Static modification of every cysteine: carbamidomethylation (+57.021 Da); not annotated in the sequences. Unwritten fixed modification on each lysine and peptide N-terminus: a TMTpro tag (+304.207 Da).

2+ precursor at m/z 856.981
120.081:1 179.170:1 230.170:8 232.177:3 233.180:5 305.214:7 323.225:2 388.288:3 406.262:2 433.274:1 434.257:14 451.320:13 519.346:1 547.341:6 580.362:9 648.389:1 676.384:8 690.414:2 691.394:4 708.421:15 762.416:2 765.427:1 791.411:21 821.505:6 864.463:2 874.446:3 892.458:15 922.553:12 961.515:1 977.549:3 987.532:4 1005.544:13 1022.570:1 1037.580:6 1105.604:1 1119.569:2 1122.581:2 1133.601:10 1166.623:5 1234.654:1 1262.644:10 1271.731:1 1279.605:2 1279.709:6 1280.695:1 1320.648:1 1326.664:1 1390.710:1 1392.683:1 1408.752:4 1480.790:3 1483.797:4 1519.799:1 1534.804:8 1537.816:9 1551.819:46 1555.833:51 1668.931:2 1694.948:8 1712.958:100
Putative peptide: ELEDTIQEK 99%
Modified residues: only the fixed ones | Molecular formula: C62[13C]14H127N13[15N]4O26 | Calculated mass: 1711.9489 Da | Backbone bonds with an ion: 8 of 8 | Precursor neutral mass: 1711.947 Da | Order not fixed by the main ion series: none
Matched peaks:
120.081 1 unknown
179.170 1 unknown
230.170 8 unknown
232.177 3 unknown
233.180 5 unknown
305.214 7 intact tag
323.225 2 unknown
388.288 3 unknown
406.262 2 a1
433.274 1 unknown
434.257 14 b1
451.320 13 y1
519.346 1 a2
547.341 6 b2
580.362 9 y2
648.389 1 a3
676.384 8 b3
690.414 2 y3-H2O
691.394 4 y3-NH3
708.421 15 y3
762.416 2 unknown
765.427 1 unknown
791.411 21 b4
821.505 6 y4
864.463 2 a5
874.446 3 b5-H2O
892.458 15 b5
922.553 12 y5
961.515 1 unknown
977.549 3 a6
987.532 4 b6-H2O
1005.544 13 b6
1022.570 1 unknown
1037.580 6 y6
1105.604 1 a7
1119.569 2 unknown
1122.581 2 unknown
1133.601 10 b7
1166.623 5 y7
1234.654 1 a8
1262.644 10 b8
1271.731 1 unknown
1279.605 2 unknown
1279.709 6 y8
1280.695 1 unknown
1320.648 1 unknown
1326.664 1 unknown
1390.710 1 unknown
1392.683 1 unknown
1408.752 4 unknown
1480.790 3 unknown
1483.797 4 unknown
1519.799 1 unknown
1534.804 8 unknown
1537.816 9 unknown
1551.819 46 unknown
1555.833 51 unknown
1668.931 2 unknown
1694.948 8 unknown
1712.958 100 precursor

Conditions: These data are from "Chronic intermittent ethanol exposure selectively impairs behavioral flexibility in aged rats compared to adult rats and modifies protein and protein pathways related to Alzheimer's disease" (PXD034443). Sample: Rattus norvegicus. Sample details: material: hippocampus; time: aged (70 weeks old at start); tmt mix: ethanol gavage and water gavage rats; fraction: 12. Proteolysis was carried out with trypsin. Measurements were performed with Q Exactive HF as the instrument.